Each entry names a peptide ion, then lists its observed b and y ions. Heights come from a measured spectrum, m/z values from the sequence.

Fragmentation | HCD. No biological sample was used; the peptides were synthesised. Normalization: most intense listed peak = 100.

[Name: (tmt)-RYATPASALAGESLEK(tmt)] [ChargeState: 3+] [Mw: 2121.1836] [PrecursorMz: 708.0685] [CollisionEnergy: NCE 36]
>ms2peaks
{1417.7637, 2} b12
{1288.7211, 3} b11
{1233.6888, 4} y10
{1231.6996, 6} b10
{1160.6625, 11} b9
{1146.6567, 3} y9
{1075.6196, 9} y8
{1047.5785, 37} b8
{976.5413, 11} b7
{962.5356, 48} y7
{891.4985, 71} y6
{873.9648, 3} b15^2
{834.4770, 17} y5
{809.4435, 3} b14^2
{752.9015, 15} b13^2
{721.4194, 6} b4
{709.3855, 26} b12^2
{705.4344, 49} y4
{644.8642, 23} b11^2
{620.3718, 2} b3
{618.4024, 28} y3
{617.3480, 4} y10^2
{616.3535, 42} b10^2
{580.8349, 74} b9^2
{524.2928, 100} b8^2
{505.3183, 52} y2
{488.7743, 44} b7^2
{445.2583, 10} b6^2
{409.7397, 1} b5^2
{386.2713, 3} b1
{376.2757, 47} y1
{361.2133, 2} b4^2
{309.7048, 1} y3^2
//

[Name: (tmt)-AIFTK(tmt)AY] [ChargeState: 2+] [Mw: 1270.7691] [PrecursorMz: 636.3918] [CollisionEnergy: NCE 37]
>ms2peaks
{971.5764, 69} y6
{858.4922, 100} y5
{711.4238, 51} y4
{662.4075, 43} b4
{610.3762, 34} y3
{561.3598, 57} b3
{545.8549, 30} b6^2
{510.3363, 50} b5^2
{414.2914, 94} b2
{301.2073, 90} b1
//

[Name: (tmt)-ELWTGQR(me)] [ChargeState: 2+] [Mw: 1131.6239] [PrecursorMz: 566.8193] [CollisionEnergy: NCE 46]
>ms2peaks
{816.4453, 4} b5
{774.4257, 10} y6
{759.4238, 6} b4
{661.3416, 7} y5
{658.3762, 19} b3
{475.2623, 11} y4
{472.2969, 67} b2
{374.2146, 9} y3
{359.2128, 100} b1
{317.1932, 6} y2
{189.1346, 74} y1
//

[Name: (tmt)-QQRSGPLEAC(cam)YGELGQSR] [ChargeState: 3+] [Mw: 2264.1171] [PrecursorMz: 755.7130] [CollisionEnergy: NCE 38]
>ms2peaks
{1269.5529, 13} y11
{1140.5103, 38} y10
{1069.4731, 28} y9
{954.4551, 13} y17^2
{938.4647, 16} b15^2
{909.9539, 12} b14^2
{909.4424, 54} y8
{853.4119, 85} b13^2
{788.8906, 26} b12^2
{760.3799, 12} b11^2
{746.3792, 100} y7
{689.3577, 12} y6
{678.8482, 62} b10^2
{598.8329, 23} b9^2
{563.3143, 91} b8^2
{560.3151, 53} y5
{447.2310, 39} y4
{442.2510, 10} b6^2
{358.2288, 12} b1
{321.6979, 19} b3^2
{262.1510, 13} y2
{175.1190, 44} y1
//

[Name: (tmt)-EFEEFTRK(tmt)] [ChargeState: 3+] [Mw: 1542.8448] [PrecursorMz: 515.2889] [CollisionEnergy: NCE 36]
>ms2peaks
{1185.6465, 3} y7
{1038.5781, 3} y6
{1012.4825, 7} b6
{911.4348, 19} b5
{909.5355, 3} y5
{764.3664, 100} b4
{635.3238, 76} b3
{593.3269, 40} y7^2
{584.7955, 13} b7^2
{519.7927, 9} y6^2
{506.2812, 37} b2
{455.2714, 65} y5^2
{390.7501, 87} y4^2
{376.2757, 80} y1
{359.2128, 32} b1
{317.2159, 8} y3^2
{266.6920, 3} y2^2
//

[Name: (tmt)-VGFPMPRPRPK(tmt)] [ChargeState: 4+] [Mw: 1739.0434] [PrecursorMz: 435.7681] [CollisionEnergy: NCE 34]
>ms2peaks
{761.4218, 4} b5
{706.4133, 16} y10^2
{677.9026, 3} y9^2
{604.3684, 19} y8^2
{555.8420, 4} y7^2
{533.3285, 100} b3
{507.7914, 1} b7^2
{490.3218, 15} y6^2
{473.3285, 15} y2
{471.2780, 15} y10^3
{455.5989, 1} b10^3
{423.2480, 14} b9^3
{403.2480, 10} y8^3
{386.2601, 40} b2
{376.2757, 7} y1
{363.7448, 8} y4^2
{329.2386, 7} b1
{327.2169, 5} y6^3
{237.1679, 3} y2^2
//

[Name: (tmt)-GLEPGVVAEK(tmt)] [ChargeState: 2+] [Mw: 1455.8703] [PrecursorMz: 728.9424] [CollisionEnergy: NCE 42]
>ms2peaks
{1057.6091, 8} y8
{952.5665, 13} b8
{928.5665, 60} y7
{881.5294, 17} b7
{831.5137, 11} y6
{782.4610, 24} b6
{683.3926, 32} b5
{675.4238, 22} y4
{626.3711, 9} b4
{576.3555, 45} y3
{529.3184, 100} b3
{505.3183, 22} y2
{400.2757, 60} b2
{376.2757, 51} y1
{287.1917, 59} b1
//